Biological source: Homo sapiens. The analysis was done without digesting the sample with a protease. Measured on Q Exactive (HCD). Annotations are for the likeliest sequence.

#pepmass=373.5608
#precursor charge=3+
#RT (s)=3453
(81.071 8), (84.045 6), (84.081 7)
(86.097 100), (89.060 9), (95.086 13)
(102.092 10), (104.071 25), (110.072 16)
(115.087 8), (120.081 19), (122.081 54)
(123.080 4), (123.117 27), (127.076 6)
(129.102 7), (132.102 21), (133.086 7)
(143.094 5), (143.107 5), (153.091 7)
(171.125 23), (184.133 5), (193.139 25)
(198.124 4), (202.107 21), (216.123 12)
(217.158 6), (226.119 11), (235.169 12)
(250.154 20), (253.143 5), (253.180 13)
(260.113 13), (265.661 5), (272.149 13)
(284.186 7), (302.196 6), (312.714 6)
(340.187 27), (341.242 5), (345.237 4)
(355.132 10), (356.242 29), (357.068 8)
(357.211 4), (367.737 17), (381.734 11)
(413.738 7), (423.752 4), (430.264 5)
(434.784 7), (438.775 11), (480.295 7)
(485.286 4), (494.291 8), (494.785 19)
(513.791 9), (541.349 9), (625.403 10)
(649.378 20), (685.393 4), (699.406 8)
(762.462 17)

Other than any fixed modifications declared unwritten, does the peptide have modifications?
Modifications to report: none.

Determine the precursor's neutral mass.
By the relation M = (m/z − 1.00728) × 3, M is 1117.661 Da.

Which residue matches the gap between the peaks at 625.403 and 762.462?
The residue mass of histidine (H) is 137.059, which matches the gap of 137.059.

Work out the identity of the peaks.
132.10: y1 +L, 357.21: y3 +PQ, 438.78: y7++, 625.40: b5, 762.46: b6 +H, 381.73: b6++, 430.26: b7++ +P, 494.29: b8++ +Q, 340.19: y3-NH3, 494.79: y8-NH3++, 485.29: b8-H2O++, 84.05: imm E-H2O, 86.10: imm L/I, 110.07: imm H

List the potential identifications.
LERLIHPQL (99%)

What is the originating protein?
BLOC-3 complex member HPS1 (HPS1, Q92902), residues 171 to 179.

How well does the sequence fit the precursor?
The deviation from the calculated m/z of 373.5609 is -0.2 ppm.

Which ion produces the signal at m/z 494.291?
m/z 494.291 is identified as b8++, representing the first 8 residues (LERLIHPQ), charge 2+.